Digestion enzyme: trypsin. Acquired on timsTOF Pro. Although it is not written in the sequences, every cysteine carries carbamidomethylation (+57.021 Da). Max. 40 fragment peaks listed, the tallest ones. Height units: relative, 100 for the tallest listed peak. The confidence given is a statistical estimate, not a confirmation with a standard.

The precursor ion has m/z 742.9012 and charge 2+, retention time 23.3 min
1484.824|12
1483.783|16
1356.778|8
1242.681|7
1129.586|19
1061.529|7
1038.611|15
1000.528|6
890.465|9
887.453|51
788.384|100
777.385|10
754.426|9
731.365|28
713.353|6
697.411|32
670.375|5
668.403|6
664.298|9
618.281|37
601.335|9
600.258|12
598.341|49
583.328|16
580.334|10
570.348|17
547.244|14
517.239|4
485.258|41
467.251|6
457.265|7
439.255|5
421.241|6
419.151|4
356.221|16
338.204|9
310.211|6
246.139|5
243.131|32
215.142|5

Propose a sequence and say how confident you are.
ELLELVGLADAADR, 99%

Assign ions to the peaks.
215.142 (a2); 243.131 (b2); 338.204 (b3-H2O); 356.221 (b3); 457.265 (a4); 467.251 (b4-H2O); 485.258 (b4); 547.244 (y5); 570.348 (a5); 580.334 (b5-H2O); 598.341 (b5); 618.281 (y6); 697.411 (b6); 713.353 (y7-H2O); 731.365 (y7); 754.426 (b7); 788.384 (y8); 887.453 (y9); 1000.528 (y10); 1129.586 (y11); 1242.681 (y12)

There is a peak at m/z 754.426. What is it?
m/z 754.426 is due to b7, that is, the first 7 residues (ELLELVG), charge 1+.